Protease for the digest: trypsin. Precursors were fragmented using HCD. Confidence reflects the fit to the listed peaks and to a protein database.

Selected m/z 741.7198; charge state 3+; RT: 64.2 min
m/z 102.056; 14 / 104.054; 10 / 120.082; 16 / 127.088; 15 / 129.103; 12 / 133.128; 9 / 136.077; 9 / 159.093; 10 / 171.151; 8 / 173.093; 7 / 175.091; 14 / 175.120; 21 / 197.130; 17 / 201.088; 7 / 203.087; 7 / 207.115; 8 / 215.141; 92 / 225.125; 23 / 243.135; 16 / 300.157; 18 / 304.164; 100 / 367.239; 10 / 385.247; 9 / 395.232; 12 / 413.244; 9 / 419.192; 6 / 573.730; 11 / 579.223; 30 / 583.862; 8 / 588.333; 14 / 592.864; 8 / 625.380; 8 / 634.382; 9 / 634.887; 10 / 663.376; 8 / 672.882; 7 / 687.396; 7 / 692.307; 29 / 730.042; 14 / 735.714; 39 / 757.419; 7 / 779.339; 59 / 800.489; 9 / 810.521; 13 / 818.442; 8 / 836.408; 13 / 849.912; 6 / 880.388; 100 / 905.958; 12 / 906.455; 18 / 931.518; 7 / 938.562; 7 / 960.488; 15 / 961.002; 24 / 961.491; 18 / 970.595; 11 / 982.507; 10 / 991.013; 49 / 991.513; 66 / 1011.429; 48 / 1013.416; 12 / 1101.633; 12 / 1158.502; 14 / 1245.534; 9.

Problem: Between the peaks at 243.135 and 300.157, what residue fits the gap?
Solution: Peak-to-peak difference 57.022; matches glycine (G), residue mass 57.021.

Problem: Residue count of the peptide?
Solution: The peptide is 19 residues long.

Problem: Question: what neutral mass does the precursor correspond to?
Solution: The calculation (m/z − 1.00728) × 3 returns 2222.138 Da.

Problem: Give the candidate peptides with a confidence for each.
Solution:
1. ELGLIRKPASFMTSIC(+57.02)DER, 99%

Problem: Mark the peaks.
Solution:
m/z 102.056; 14 a1 / 104.054; 10 Imm-M / 120.082; 16 Imm-F / 127.088; 15 unknown / 129.103; 12 unknown / 133.128; 9 unknown / 136.077; 9 unknown / 159.093; 10 unknown / 171.151; 8 unknown / 173.093; 7 unknown / 175.091; 14 unknown / 175.120; 21 y1 / 197.130; 17 unknown / 201.088; 7 unknown / 203.087; 7 unknown / 207.115; 8 unknown / 215.141; 92 a2 / 225.125; 23 b2-H2O / 243.135; 16 b2 / 300.157; 18 b3 / 304.164; 100 y2 / 367.239; 10 unknown / 385.247; 9 a4 / 395.232; 12 b4-H2O / 413.244; 9 b4 / 419.192; 6 y3 / 573.730; 11 unknown / 579.223; 30 y4 / 583.862; 8 unknown / 588.333; 14 unknown / 592.864; 8 unknown / 625.380; 8 unknown / 634.382; 9 unknown / 634.887; 10 unknown / 663.376; 8 b12-H2O^2+ / 672.882; 7 unknown / 687.396; 7 unknown / 692.307; 29 y5 / 730.042; 14 unknown / 735.714; 39 precursor-H2O^3+ / 757.419; 7 b14-H2O^2+ / 779.339; 59 y6 / 800.489; 9 unknown / 810.521; 13 b7 / 818.442; 8 unknown / 836.408; 13 unknown / 849.912; 6 unknown / 880.388; 100 y7 / 905.958; 12 y15^2+ / 906.455; 18 y15^2+ 13C / 931.518; 7 unknown / 938.562; 7 unknown / 960.488; 15 b17^2+ / 961.002; 24 unknown / 961.491; 18 unknown / 970.595; 11 unknown / 982.507; 10 y17-NH3^2+ / 991.013; 49 y17^2+ / 991.513; 66 y17^2+ 13C / 1011.429; 48 y8 / 1013.416; 12 unknown / 1101.633; 12 unknown / 1158.502; 14 y9 / 1245.534; 9 y10.

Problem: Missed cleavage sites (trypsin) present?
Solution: Total missed: 1 (after R6).

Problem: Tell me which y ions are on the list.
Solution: y1, y2, y3, y4, y5, y6, y7, y8, y9, y10, y15 and y17.

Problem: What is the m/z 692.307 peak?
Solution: Ion y5 is the peak at m/z 692.307: the last 5 residues (ICDER), charge 1+.

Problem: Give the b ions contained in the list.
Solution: b2, b3, b4, b7 and b17.